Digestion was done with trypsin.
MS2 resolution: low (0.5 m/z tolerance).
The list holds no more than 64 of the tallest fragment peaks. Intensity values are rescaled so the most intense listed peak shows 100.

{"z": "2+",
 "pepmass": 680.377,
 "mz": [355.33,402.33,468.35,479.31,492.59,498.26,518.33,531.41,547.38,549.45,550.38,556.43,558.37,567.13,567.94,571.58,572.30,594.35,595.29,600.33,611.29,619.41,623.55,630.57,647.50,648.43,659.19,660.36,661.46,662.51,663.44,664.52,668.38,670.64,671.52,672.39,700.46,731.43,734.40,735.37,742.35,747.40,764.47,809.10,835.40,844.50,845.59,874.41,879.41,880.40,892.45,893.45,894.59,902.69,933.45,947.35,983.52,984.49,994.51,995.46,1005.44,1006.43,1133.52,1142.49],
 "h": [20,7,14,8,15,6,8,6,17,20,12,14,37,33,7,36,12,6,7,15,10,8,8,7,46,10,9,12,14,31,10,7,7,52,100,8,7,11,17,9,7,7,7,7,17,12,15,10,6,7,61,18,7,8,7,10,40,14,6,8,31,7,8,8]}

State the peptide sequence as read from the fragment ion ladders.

From precursor m/z 680.377 and charge 2+, the neutral mass comes to 1358.739 Da.

Stepping through the y ions from the C-terminus, beginning from water plus a proton (19.018):
y ion 518.33: +499.31 = a gap, not read here
y ion 619.41: +101.08 = T
y ion 734.40: +114.99 = D
y ion 835.40: +101.00 = T
y ion 892.45: +57.05 = G
y ion 1005.44: +112.99 = L/I
y ion 1133.52: +128.08 = K/Q
Difference between MH+ and the last y ion: 226.23 = a gap consistent with E + P, or L/I + L/I

We read the b series from the N-terminus, starting from a proton (1.007):
b ion 355.33: +354.32 = a gap, not read here
b ion 468.35: +113.02 = L/I

So far the sequence reads <226.23>(K/Q)LGTDT<499.31>, with masses in place of the unread parts. L stands for leucine or isoleucine, which have the same mass.

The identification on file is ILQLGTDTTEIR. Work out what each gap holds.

The gap of 226.23 is IL, calculated 226.168.
The gap of 499.31 is TEIR, calculated 499.275.
Peptide mass: 1358.741 Da (calculated).

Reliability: 0.99
Explained peaks: 355.33 -> b3; 468.35 -> b4; 518.33 -> y4; 567.13 -> y10 2+; 619.41 -> y5; 671.52 -> precursor-H2O 2+; 734.40 -> y6; 735.37 -> y6 M+1; 835.40 -> y7; 874.41 -> y8-H2O; 892.45 -> y8; 893.45 -> y8 M+1; 1005.44 -> y9; 1006.43 -> y9 M+1; 1133.52 -> y10